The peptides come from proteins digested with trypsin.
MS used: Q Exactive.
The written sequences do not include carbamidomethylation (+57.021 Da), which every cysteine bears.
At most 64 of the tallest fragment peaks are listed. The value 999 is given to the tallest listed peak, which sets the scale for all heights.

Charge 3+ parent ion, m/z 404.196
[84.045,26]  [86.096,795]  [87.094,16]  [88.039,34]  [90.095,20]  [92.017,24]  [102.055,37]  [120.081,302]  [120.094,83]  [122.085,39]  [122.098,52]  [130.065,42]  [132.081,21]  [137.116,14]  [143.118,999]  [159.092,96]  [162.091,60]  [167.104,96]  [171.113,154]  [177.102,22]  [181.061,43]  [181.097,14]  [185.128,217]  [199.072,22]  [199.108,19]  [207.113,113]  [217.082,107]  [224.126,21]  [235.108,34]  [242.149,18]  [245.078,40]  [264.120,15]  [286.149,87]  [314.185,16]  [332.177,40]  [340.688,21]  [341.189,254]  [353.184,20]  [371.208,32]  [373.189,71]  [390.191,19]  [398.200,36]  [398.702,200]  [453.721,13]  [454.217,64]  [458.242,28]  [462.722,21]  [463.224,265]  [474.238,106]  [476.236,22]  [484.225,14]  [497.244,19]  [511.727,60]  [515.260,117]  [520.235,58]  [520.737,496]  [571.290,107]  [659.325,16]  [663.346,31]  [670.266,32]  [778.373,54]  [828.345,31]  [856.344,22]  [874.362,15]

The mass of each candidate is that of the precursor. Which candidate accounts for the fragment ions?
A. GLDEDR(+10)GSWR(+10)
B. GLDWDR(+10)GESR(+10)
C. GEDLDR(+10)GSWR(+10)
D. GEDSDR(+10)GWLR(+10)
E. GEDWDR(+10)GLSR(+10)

Which one? A, GLDEDR(+10)GSWR(+10).

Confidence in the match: 99%
Assignments:
143.118	a2
86.096	imm L/I
520.737	y8^2+
463.224	y7^2+
341.189	y5^2+
185.128	y1
398.702	y6^2+
171.113	b2
515.260	y4
217.082	DE-28 internal
159.092	imm W
454.217	y7-18^2+
511.727	y8-18^2+
245.078	DE internal
102.055	imm E
88.039	imm D
371.208	y2
458.242	y3
84.045	imm E-18
390.191	y6-17^2+